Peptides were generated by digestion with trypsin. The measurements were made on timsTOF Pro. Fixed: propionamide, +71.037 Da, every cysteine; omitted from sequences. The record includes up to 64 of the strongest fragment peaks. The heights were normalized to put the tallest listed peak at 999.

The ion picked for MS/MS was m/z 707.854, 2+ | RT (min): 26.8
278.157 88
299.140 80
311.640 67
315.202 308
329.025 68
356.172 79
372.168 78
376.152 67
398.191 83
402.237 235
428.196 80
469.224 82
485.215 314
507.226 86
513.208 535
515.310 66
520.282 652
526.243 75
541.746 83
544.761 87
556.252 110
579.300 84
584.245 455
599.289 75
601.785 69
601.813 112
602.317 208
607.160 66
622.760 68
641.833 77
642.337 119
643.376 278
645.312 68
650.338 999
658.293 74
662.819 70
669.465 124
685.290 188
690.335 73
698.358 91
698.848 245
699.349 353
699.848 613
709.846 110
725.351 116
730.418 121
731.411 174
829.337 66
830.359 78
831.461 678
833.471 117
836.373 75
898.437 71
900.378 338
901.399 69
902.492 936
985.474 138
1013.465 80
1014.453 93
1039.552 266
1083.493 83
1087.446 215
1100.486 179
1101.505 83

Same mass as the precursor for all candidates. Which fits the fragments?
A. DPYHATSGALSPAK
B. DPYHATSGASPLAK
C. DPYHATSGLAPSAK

Option A. Matched b and y ion counts: 20 for A, 16 for B and 16 for C.

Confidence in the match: near certain
Identified fragments:
ion	m/z
y3	315.202
y4	402.237
y5	515.310
y7	643.376
y8	730.418
y9	831.461
y10	902.492
y11	1039.552
y11²⁺	520.282
y12²⁺	601.813
y13²⁺	650.338
b3	376.152
b4	513.208
b5	584.245
b6	685.290
b8	829.337
b9	900.378
b10	1013.465
b11	1100.486
b12²⁺	599.289
y13-NH3²⁺	641.833
b11-H2O²⁺	541.746
a4	485.215
a5	556.252
a10	985.474
precursor-H2O²⁺	698.848
precursor-NH3²⁺	699.349
YHA internal	372.168
y13-NH3²⁺ iso1	642.337